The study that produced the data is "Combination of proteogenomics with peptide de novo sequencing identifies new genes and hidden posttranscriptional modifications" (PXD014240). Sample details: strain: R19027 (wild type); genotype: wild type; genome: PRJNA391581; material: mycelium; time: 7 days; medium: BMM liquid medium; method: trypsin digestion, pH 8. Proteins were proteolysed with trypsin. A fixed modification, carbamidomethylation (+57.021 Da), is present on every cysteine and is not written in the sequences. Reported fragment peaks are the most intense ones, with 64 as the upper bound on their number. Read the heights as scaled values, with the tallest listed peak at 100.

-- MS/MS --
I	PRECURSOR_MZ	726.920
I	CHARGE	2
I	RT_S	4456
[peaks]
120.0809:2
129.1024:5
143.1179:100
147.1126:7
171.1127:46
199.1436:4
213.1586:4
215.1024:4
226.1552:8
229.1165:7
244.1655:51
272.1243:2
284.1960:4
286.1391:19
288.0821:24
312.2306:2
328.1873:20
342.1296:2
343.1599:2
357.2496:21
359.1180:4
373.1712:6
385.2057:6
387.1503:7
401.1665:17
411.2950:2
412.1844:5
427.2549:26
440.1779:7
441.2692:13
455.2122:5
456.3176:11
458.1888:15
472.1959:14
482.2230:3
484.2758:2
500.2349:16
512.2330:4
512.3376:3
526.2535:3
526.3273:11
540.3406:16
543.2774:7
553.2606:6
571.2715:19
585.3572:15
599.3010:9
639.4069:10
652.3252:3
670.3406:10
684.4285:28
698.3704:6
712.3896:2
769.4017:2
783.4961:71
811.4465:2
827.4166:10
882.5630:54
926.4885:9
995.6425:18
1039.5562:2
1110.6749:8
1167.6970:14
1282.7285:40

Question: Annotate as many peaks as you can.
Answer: y1 +K at 147.1126; y2 +P at 244.1655; y3 +L at 357.2496; y4 +V at 456.3176; y5 +E at 585.3572; y6 +V at 684.4285; y7 +V at 783.4961; y8 +V at 882.5630; y9 +L at 995.6425; y10 +D at 1110.6749; y11 +G at 1167.6970; y12 +D at 1282.7285; b2 +AV at 171.1127; b3 +D at 286.1391; b4 +G at 343.1599; b5 +D at 458.1888; b6 +L at 571.2715; b7 +V at 670.3406; b8 +V at 769.4017; y1-18 at 129.1024; y2-18 at 226.1552; b5-18 at 440.1779; b6-18 at 553.2606; b7-18 at 652.3252; a2 at 143.1179; a6 at 543.2774; VV internal at 199.1436; LV internal at 213.1586; VD internal at 215.1024; DL internal at 229.1165; VDG internal at 272.1243; DGD internal at 288.0821; LVV internal at 312.2306; DLV internal at 328.1873; GDLV internal at 385.2057; VDGD internal at 387.1503; DGDL internal at 401.1665; LVVV internal at 411.2950; DLVV internal at 427.2549; VEVL internal at 441.2692

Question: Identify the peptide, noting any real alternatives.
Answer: AVDGDLVVVEVLPK 0.99

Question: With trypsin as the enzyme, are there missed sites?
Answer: No missed cleavages.